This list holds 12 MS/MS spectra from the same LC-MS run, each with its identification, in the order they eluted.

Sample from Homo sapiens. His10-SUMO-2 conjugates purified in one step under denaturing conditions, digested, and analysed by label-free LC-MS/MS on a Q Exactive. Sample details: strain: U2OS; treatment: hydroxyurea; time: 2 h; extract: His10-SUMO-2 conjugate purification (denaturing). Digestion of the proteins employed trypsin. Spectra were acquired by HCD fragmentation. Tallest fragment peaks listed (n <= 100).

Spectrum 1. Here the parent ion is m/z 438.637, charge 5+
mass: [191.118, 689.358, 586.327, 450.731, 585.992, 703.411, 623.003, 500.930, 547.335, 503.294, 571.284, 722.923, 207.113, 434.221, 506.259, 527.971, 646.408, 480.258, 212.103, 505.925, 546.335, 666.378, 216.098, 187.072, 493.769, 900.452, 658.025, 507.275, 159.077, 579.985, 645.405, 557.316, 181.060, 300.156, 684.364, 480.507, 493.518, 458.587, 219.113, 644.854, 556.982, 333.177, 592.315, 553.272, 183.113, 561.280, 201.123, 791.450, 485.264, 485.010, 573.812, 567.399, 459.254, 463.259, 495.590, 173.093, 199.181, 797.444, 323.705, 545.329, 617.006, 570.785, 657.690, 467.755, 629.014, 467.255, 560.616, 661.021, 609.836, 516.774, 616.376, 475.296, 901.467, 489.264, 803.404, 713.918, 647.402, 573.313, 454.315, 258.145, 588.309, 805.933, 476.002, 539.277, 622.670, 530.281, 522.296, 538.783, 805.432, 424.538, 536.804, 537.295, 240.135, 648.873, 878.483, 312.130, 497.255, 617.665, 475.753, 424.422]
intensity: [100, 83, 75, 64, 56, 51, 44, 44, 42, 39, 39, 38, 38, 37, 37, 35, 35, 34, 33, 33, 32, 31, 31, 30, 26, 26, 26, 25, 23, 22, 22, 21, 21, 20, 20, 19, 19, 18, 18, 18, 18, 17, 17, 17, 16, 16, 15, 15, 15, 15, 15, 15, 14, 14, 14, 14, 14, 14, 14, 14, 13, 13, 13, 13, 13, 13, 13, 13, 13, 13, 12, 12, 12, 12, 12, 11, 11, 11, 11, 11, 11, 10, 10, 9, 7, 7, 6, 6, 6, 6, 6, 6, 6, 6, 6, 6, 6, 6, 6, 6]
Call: AFSQSSHLLRHQIIHTGEK (prob. 99%)
What each peak is:
a2 191.12
b2 219.11
y2-H2O 258.15
internal-SSH 312.13
y3 333.18
y4 434.22
y8 2+ 463.26
y13 3+ 527.97
y5-H2O 553.27
y14 3+ 556.98
y14 3+ iso1 557.32
y5 571.28
b15 3+ 585.99
b15 3+ iso1 586.33
y10 2+ 609.84
y17 3+ 657.69
y17 3+ iso1 658.03
y11 2+ 666.38
y6 684.36
y12-H2O 2+ 713.92
y12 2+ 722.92
y13 2+ 791.45
y7 797.44
b15 2+ 878.48

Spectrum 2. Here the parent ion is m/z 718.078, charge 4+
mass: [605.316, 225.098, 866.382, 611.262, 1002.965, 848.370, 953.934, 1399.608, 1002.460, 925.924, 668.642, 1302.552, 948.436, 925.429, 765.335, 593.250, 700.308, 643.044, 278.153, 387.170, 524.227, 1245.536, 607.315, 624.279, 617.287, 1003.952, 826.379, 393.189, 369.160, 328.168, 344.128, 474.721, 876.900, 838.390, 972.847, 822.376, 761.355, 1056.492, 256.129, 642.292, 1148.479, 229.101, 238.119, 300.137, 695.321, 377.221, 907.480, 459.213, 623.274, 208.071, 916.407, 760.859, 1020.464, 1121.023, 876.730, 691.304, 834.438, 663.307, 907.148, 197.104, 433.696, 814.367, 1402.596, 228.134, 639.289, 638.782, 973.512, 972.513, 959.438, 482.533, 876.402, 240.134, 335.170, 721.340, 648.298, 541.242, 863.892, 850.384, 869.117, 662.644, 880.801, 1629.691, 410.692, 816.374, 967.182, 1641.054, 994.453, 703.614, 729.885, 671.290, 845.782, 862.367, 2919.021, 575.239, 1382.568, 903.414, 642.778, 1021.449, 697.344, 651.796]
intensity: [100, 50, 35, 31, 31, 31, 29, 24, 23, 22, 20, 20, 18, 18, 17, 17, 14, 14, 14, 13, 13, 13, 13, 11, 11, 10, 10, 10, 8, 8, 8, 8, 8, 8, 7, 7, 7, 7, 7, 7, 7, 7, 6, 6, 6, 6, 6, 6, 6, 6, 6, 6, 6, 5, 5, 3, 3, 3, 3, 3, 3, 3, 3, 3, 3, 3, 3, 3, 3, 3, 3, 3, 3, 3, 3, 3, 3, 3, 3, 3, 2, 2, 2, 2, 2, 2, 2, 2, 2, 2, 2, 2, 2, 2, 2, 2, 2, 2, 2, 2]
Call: SHPAMSPGTPGPTMGRSQGSPMDPMVMK (prob. 99%)
What each peak is:
a2 197.10
b2 225.10
internal-PM 229.10
internal-PGT-H2O 238.12
internal-PGT 256.13
y2 278.15
internal-PAM 300.14
internal-PMV 328.17
internal-PMD 344.13
y3 377.22
internal-PAMS 387.17
b4 393.19
b9 2+ 433.70
internal-PMVM 459.21
y8 2+ 474.72
b5 524.23
internal-PAMSPG 541.24
b6-H2O 593.25
y5 605.32
b6 611.26
y17 3+ 617.29
y19 3+ 668.64
internal-PMDPMV 671.29
y21 3+ 721.34
y14 2+ 760.86
y14 2+ iso1 761.36
b8 765.34
b17-H2O 2+ 816.37
y15 2+ 826.38
a9 838.39
b9-H2O 848.37
b9 866.38
y16 2+ 876.90
y17 2+ 925.43
y17 2+ iso1 925.92
y8 948.44
y18 2+ 953.93
y19 2+ 1002.46
y19 2+ iso1 1002.97
b11 1020.46
y22-H2O 2+ 1121.02

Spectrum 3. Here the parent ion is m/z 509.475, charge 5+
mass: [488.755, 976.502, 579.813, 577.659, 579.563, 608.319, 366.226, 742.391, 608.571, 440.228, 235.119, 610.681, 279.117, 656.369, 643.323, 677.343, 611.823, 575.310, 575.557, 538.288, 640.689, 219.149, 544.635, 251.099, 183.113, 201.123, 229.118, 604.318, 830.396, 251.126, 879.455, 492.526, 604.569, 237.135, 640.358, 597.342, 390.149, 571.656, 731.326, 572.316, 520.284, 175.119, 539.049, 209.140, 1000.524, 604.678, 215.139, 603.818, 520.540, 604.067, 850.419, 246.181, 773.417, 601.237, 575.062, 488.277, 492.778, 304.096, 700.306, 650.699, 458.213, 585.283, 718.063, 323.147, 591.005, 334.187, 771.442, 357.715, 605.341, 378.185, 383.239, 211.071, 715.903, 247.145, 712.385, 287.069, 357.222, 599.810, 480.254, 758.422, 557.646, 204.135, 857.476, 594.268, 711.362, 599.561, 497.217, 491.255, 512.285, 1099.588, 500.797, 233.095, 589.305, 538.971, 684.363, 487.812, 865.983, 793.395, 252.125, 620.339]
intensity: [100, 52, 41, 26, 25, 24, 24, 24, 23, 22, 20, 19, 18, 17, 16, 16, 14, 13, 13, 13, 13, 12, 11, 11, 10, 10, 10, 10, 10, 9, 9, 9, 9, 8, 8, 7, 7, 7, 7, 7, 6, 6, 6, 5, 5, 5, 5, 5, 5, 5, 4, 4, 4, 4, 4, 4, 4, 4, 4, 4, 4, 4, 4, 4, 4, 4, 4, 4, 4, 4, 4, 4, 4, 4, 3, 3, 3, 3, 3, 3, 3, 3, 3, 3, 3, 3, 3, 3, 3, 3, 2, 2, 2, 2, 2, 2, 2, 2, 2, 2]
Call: LDYGQHVVAGTPGRVFDMIRRR (prob. 90%)
What each peak is:
y1 175.12
a2 201.12
b2 229.12
internal-GQH 323.15
y5-NH3 2+ 357.72
y5 2+ 366.23
y14 3+ 544.64
y15 3+ 577.66
y16 3+ 610.68
y17 3+ 656.37
y19 3+ 718.06
y15-NH3 2+ 857.48
y15 2+ 865.98

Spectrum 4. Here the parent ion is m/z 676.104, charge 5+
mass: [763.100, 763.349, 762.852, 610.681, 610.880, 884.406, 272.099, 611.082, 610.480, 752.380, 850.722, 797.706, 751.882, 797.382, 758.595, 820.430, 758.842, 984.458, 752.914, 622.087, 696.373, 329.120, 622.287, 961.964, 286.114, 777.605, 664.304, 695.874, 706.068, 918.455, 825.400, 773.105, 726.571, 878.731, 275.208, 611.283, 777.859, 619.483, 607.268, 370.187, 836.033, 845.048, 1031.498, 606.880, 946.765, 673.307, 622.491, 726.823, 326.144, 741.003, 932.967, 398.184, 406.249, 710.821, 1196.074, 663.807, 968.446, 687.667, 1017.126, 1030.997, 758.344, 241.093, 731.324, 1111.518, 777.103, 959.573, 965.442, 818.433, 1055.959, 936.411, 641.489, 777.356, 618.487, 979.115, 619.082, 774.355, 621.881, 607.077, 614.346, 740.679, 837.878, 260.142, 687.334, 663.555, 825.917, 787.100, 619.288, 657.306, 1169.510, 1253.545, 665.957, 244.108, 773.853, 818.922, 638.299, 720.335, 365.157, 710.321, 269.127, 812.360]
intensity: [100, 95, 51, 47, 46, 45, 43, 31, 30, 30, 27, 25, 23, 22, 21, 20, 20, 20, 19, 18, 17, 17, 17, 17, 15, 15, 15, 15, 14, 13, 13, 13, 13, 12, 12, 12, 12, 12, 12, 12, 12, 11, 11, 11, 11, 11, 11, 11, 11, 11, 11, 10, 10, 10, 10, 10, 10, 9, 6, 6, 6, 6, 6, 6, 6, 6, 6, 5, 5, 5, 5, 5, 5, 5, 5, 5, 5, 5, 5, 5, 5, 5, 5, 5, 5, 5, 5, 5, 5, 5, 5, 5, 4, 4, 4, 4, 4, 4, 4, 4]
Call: [+43.0058]-GGGGGPGGWTC[+57.0215]GLC[+57.0215]HSWFPERDEYVAHMKK (prob. 99%)
What each peak is:
internal-GGGP 269.13
b4 272.10
y2 275.21
b5 329.12
internal-PGGW 398.18
y3 406.25
y5 614.35
y16 3+ 687.33
y16 3+ iso1 687.67
y17 3+ 740.68
y12 2+ 751.88
y12 2+ iso1 752.38
y19 3+ 797.38
y13 2+ 825.40
y20 3+ 850.72
y21 3+ 884.41
y14 2+ 918.46
y15 2+ 961.96
y23 3+ 965.44
y24 3+ 984.46

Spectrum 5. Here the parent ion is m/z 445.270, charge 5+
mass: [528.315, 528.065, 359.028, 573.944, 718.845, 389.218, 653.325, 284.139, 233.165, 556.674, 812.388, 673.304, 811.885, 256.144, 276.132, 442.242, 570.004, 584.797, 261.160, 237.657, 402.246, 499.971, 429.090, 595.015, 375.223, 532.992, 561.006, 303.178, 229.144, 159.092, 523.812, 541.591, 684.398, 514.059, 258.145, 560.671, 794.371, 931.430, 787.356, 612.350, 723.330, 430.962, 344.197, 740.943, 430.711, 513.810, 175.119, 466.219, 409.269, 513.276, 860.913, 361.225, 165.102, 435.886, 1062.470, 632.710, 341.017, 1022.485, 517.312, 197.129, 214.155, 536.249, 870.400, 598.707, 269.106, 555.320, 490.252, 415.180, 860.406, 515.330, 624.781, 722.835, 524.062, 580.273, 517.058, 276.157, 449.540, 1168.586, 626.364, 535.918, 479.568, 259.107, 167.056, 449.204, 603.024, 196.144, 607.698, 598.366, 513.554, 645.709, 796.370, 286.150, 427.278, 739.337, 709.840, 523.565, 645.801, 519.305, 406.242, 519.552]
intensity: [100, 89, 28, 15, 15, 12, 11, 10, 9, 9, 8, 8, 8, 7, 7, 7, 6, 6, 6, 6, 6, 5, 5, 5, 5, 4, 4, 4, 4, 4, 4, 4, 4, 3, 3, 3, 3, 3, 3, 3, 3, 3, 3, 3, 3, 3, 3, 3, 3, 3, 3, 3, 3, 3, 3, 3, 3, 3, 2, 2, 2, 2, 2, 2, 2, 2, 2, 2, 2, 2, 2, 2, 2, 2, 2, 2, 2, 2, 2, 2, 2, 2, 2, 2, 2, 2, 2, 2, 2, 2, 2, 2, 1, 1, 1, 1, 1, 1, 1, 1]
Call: LGRLDAVLQRIRTGSALVQR (prob. 90%)
What each peak is:
y1 175.12
y2-NH3 286.15
y2 303.18
y3 402.25
y13 3+ 499.97
y4 515.33
b14 3+ 517.31
y14 3+ 532.99
b5 555.32
y15 3+ 556.67
b16 3+ 570.00
y16 3+ 595.02
a6 598.37
b17 3+ 607.70
b6 626.36
y17 3+ 632.71
y12-NH3 2+ 684.40
y13-NH3 2+ 740.94

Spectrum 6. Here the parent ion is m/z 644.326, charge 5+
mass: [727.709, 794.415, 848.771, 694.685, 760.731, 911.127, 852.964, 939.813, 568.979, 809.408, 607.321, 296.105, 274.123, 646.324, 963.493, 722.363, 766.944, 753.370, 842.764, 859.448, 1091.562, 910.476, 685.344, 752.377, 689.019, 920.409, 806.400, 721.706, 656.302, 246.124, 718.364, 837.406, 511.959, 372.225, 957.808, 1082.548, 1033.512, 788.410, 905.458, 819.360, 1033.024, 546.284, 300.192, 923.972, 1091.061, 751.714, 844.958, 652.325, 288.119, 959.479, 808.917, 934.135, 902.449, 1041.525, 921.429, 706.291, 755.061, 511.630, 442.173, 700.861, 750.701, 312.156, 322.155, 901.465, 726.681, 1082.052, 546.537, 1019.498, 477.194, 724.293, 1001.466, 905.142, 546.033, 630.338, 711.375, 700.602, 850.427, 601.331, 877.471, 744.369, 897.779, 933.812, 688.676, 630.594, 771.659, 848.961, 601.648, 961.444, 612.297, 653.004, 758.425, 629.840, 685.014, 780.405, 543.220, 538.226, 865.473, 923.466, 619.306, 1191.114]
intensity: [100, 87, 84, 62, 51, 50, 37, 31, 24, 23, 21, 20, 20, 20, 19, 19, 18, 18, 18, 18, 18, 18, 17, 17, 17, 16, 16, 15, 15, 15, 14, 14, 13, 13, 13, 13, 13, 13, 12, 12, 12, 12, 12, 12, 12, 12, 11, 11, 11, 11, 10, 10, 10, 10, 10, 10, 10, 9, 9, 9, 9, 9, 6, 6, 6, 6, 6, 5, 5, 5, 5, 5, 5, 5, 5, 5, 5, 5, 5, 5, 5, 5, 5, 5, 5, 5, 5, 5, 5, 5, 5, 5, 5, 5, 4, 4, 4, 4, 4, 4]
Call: LTDASWYTVVFDDGDERTLRRTSLC[+57.0215]LK (prob. 90%)
What each peak is:
internal-LC[+57.0215] 274.12
internal-TDA 288.12
internal-TVV 300.19
b3-H2O 312.16
y12 3+ 511.63
y12 3+ iso1 511.96
y14 3+ 568.98
y15 3+ 607.32
b6-H2O 656.30
y17 3+ 694.69
y18 3+ 727.71
y12-NH3 2+ 758.43
y19 3+ 760.73
y12 2+ 766.94
y20 3+ 794.42
y21 3+ 848.77
y14 2+ 852.96
y15-H2O 2+ 901.47
y15 2+ 910.48
b8-H2O 920.41
y23 3+ 939.81
y16-NH3 2+ 959.48
y24 3+ 963.49
y17 2+ 1041.53
y18-H2O 2+ 1082.05
y18-NH3 2+ 1082.55
y18 2+ 1091.06
y18 2+ iso1 1091.56
y20 2+ 1191.11

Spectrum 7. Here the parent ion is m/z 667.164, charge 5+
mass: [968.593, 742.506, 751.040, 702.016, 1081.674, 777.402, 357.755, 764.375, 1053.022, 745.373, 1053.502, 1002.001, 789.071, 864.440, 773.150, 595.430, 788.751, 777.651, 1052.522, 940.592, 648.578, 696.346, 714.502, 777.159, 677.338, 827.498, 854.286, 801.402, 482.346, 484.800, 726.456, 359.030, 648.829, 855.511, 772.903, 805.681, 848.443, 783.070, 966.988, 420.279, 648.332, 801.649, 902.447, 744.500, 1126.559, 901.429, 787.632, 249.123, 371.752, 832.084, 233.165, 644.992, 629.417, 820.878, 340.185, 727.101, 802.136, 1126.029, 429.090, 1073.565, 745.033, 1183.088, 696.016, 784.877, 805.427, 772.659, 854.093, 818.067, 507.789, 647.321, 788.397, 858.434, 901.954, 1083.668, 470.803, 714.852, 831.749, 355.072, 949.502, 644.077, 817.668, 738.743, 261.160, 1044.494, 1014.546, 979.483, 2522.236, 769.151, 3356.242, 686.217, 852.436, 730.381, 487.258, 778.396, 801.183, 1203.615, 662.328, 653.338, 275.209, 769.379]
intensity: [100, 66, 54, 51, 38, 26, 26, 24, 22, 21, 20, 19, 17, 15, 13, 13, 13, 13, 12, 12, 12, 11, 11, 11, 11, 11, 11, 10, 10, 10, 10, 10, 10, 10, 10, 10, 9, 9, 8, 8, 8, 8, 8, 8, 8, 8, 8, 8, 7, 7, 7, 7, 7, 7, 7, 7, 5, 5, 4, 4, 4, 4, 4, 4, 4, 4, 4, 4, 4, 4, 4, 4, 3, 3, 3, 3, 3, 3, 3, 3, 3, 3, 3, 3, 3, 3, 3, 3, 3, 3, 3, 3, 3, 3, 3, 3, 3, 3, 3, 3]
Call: LLVRLFPELFTAENLRLQYNHSGAC[+57.0215]NKK (prob. 99%)
What each peak is:
b4-NH3 2+ 233.17
internal-FT 249.12
internal-LF 261.16
y2 275.21
internal-PEL 340.19
b6 2+ 371.75
b7 2+ 420.28
b4 482.35
b8 2+ 484.80
internal-LFPE 487.26
b5 595.43
y6 677.34
y18 3+ 702.02
a6 714.50
b6 742.51
y19 3+ 751.04
y7 764.38
y13 2+ 788.40
y21 3+ 831.75
y21 3+ iso1 832.08
y8 901.43
y15 2+ 901.95
a8 940.59
b8 968.59
y17 2+ 1002.00
y18 2+ 1052.52
y18 2+ iso1 1053.02
y27 3+ 1073.57
b9 1081.67

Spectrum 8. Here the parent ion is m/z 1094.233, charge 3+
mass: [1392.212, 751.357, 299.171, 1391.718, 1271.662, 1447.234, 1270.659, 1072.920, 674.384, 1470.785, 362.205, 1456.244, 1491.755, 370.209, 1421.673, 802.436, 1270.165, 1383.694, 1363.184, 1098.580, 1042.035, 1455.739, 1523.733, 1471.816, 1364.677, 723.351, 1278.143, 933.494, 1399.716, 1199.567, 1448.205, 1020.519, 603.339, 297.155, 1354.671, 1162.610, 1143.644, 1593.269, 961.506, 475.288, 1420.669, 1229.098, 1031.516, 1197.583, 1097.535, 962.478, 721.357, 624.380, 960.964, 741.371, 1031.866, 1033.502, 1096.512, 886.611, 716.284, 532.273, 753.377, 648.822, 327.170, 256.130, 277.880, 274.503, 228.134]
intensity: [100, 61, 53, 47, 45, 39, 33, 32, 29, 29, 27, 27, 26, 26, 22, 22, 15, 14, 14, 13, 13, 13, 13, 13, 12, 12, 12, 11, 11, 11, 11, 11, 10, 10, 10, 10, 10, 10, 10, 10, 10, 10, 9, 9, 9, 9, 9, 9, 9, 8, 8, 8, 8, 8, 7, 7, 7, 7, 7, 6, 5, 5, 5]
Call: AVQAQGGESQQEAQRLQAQLNELQAQLSQK via the M+1 peak (prob. 90%)
What each peak is:
b3 299.17
y3 362.21
b4 370.21
y4 475.29
y5 603.34
y6 674.38
b8-H2O 723.35
y7 802.44
y19 2+ 1098.58
y20 2+ 1162.61
y22 2+ 1270.17
y22 2+ iso1 1270.66
y24-NH3 2+ 1354.67
y24 2+ 1363.18
y25 2+ 1391.72
y25 2+ iso1 1392.21
y26-NH3 2+ 1447.23
y26 2+ 1455.74
y26 2+ iso1 1456.24
y13 1470.79

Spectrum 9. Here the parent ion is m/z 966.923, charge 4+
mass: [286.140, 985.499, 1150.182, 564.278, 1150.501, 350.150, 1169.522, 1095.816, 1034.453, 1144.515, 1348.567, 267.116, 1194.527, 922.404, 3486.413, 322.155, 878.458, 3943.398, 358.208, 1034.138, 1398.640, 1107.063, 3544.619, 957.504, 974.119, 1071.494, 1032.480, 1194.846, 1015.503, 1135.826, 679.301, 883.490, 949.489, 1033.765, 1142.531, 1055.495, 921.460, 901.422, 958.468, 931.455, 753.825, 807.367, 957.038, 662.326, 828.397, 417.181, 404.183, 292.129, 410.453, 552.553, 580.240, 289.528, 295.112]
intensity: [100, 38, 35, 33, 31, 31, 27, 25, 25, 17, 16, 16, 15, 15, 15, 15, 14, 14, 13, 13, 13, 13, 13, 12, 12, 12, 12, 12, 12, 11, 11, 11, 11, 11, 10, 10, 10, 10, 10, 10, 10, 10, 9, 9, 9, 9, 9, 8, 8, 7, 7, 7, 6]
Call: DGLMYWYQLDQDHNVRMYIEEQDDQDGSSWK (prob. 90%)
What each peak is:
b3 286.14
y7 2+ 404.18
b4 417.18
y5 564.28
b5 580.24
y6 679.30
y7 807.37
y8 922.40
y25 3+ 1033.77
y17-H2O 2+ 1034.45
y26 3+ 1095.82
y27 3+ 1150.18

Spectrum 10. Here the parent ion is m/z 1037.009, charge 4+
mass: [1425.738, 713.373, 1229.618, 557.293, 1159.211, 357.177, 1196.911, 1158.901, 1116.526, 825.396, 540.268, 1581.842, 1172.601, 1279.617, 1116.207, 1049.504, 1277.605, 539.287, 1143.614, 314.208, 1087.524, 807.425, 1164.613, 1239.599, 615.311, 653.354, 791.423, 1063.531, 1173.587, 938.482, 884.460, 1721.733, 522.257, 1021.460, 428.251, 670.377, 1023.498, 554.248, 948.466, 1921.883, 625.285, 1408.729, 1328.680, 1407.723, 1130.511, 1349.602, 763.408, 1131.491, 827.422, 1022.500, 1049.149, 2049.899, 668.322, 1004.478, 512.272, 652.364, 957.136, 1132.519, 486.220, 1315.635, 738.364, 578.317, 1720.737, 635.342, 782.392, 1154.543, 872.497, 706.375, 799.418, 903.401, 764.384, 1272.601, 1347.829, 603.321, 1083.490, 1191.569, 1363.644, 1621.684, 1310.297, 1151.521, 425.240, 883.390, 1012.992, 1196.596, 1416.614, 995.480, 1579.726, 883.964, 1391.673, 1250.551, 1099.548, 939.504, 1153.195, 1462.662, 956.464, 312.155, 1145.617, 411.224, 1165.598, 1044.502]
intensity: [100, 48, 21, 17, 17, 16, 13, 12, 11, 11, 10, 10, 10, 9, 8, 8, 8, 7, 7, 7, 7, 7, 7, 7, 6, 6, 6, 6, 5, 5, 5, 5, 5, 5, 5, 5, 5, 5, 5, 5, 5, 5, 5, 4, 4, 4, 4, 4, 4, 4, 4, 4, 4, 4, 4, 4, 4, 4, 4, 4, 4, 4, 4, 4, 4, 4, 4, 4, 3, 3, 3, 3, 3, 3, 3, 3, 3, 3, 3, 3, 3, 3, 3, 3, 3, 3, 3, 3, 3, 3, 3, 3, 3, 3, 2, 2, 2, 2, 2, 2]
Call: SLLNEIESIYDERQEQATEENAGVPVGPHLSLAYEDK via the M+1 peak (prob. 90%)
What each peak is:
b3 314.21
internal-LNE 357.18
b4-NH3 411.22
b4 428.25
internal-NEIE 486.22
b5-H2O 539.29
b5-NH3 540.27
y4 554.25
b5 557.29
y11 2+ 615.31
y5 625.29
b6-H2O 652.36
b6-NH3 653.35
b6 670.38
y13 2+ 713.37
y6 738.36
b7-NH3 782.39
y15 2+ 791.42
b7 799.42
y7 825.40
y17 2+ 883.96
y17 2+ iso1 884.46
y8 938.48
y18 2+ 948.47
y26 3+ 956.46
y19-NH3 2+ 1004.48
y19 2+ 1012.99
y28 3+ 1049.15
y20 2+ 1063.53
b19-NH3 2+ 1116.53
y22-NH3 2+ 1154.54
y31 3+ 1158.90
y10 1172.60
y32 3+ 1196.60
y11 1229.62
y33 3+ 1239.60
b11 1277.61
y12 1328.68
y13-H2O 1407.72
y13-NH3 1408.73
y13 1425.74
y15 1581.84

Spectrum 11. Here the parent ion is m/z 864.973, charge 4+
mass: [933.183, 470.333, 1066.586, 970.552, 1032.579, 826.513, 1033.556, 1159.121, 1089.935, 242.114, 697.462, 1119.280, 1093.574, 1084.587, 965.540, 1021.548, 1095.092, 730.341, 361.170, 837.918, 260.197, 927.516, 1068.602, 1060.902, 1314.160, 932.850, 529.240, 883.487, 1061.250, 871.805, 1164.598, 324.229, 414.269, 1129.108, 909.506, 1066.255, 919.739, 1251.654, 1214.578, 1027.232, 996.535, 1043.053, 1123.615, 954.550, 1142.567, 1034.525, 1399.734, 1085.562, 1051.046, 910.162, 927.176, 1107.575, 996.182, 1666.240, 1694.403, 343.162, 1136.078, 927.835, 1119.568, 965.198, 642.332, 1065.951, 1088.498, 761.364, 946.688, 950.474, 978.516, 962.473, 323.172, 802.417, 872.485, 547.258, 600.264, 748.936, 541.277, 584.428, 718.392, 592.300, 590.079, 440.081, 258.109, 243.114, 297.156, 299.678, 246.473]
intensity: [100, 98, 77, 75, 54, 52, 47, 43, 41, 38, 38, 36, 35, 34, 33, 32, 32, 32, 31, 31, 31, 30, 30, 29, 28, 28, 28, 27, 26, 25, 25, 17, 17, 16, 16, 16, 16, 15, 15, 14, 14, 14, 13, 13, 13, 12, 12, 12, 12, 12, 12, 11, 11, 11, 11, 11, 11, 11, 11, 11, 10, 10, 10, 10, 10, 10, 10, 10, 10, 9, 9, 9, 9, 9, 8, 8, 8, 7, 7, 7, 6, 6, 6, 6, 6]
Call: TSATWLALSRIAGLC[+57.0215]NRAVFQANQENLPILK via the M+1 peak (prob. 90%)
What each peak is:
b3-H2O 242.11
internal-QE 258.11
y2 260.20
internal-LPI 324.23
b4-H2O 343.16
b4 361.17
y4 470.33
b5-H2O 529.24
b5 547.26
b6-H2O 642.33
y6 697.46
y7 826.51
y25 3+ 932.85
y25 3+ iso1 933.18
y8 954.55
y26 3+ 970.55
b27 3+ 996.18
b19 2+ 1021.55
y27 3+ 1032.58
y28 3+ 1066.26
y28 3+ iso1 1066.59
y9 1068.60
y19-NH3 2+ 1084.59
y29 3+ 1089.94
b20 2+ 1095.09
b21 2+ 1159.12
b23 2+ 1251.65

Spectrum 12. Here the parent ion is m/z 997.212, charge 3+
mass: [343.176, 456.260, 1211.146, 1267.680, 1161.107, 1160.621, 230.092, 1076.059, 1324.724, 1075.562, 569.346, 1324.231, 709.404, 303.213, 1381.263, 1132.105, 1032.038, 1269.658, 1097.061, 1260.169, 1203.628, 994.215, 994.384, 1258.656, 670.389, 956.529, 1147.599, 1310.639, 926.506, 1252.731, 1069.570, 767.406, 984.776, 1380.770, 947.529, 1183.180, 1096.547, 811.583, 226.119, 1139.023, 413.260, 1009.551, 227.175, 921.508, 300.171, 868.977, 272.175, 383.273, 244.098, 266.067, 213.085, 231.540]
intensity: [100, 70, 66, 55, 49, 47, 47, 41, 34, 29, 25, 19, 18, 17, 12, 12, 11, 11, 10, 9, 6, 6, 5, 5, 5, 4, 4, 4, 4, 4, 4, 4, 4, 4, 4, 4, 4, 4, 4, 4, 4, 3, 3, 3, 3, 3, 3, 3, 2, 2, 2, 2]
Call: [+43.0058]-WLLLTGISAQQNRVVGAMQLYSVDRK (prob. 90%)
What each peak is:
internal-LL 227.18
b1 230.09
y2 303.21
b2 343.18
b3 456.26
b4 569.35
b5 670.39
b6-H2O 709.40
y6 767.41
y18 2+ 1032.04
y19 2+ 1075.56
y19 2+ iso1 1076.06
y20 2+ 1132.11
y21 2+ 1160.62
y22 2+ 1211.15
y23 2+ 1267.68
y24 2+ 1324.23
y24 2+ iso1 1324.72
y25 2+ 1380.77
y25 2+ iso1 1381.26